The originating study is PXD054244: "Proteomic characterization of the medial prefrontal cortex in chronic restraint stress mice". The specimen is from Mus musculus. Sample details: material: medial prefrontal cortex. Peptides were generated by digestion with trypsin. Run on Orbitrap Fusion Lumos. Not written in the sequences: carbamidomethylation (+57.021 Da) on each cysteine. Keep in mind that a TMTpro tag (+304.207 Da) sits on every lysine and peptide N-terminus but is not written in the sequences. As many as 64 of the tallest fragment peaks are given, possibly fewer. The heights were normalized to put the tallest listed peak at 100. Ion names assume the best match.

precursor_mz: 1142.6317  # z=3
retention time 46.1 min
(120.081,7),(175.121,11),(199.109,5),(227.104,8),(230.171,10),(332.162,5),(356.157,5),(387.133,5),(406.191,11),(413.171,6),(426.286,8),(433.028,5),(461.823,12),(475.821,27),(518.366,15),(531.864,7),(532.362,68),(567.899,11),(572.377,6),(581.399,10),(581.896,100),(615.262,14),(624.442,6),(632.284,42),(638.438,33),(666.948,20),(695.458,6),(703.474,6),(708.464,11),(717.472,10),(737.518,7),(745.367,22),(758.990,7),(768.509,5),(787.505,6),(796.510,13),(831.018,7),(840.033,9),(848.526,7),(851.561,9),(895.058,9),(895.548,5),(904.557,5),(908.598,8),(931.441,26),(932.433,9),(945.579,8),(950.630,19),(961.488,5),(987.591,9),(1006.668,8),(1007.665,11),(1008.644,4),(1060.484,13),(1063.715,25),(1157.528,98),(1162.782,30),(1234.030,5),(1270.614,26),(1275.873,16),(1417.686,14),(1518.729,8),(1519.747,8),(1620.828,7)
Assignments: 175.121 is y1 | 406.191 is y3 | 632.284 is y5 | 745.367 is y6 | 931.441 is y8 | 1060.484 is y9 | 1157.528 is y10 | 1270.614 is y11 | 1417.686 is y12 | 1518.729 is y13 | 737.518 is b1 | 851.561 is b2 | 426.286 is b2²⁺ | 950.630 is b3 | 475.821 is b3²⁺ | 1063.715 is b4 | 532.362 is b4²⁺ | 1162.782 is b5 | 581.896 is b5²⁺ | 1275.873 is b6 | 638.438 is b6²⁺ | 666.948 is b7²⁺ | 717.472 is b8²⁺ | 796.510 is b10²⁺ | 840.033 is b11²⁺ | 615.262 is y5-NH3 | 708.464 is b8-H2O²⁺ | 758.990 is b9-H2O²⁺ | 787.505 is b10-H2O²⁺ | 831.018 is b11-H2O²⁺ | 895.058 is b12-H2O²⁺ | 895.548 is b12-NH3²⁺ | 945.579 is b13-H2O²⁺ | 199.109 is PE-CO internal | 227.104 is PE internal | 387.133 is PEC internal | 413.171 is PEGE internal | 120.081 is F immonium
Top candidate: KNVLVIGTTGSQTTFLPEGELPECAR (confidence 0.99)
Modifications: only the fixed ones
Formula: C138[13C]14H251N35[15N]4O47S
Matched intensity: 80%
Bonds covered: 20 of 25
Source protein: Protein DDI1 homolog 2 (Ddi2, A2ADY9)
Residues: 338-363
Protein's organism: Mus musculus